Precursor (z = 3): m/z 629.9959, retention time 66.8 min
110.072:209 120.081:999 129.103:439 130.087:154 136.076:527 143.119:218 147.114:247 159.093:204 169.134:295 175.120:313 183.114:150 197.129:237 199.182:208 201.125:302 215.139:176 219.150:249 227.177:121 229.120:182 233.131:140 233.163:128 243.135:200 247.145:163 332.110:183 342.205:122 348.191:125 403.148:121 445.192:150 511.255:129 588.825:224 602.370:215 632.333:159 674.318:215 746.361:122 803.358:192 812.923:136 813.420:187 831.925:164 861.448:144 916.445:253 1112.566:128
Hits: {"VFLESSLPVIEYYNSK": "confident"}
Mods: none
Molecular formula: C89H134N18O27
Mass error: -0.4 ppm
Share of listed intensity explained: 45%
Bond coverage: 8 of 15
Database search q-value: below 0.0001
Precursor neutral mass: 1886.966 Da
Order not shown by the fragments: V1-F2, L3-L7, P8-V9, N14-S15
Peak identities:
* 120.081 = immonium F
* 129.103 = y1-H2O
* 130.087 = y1-NH3
* 136.076 = immonium Y
* 147.114 = y1
* 219.150 = a2
* 247.145 = b2
* 342.205 = internal VIE
* 348.191 = y3
* 511.255 = y4
* 674.318 = y5
* 803.358 = y6
* 916.445 = y7
* 1112.566 = y9

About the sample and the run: Protease used: trypsin. Ion dissociation was performed by HCD.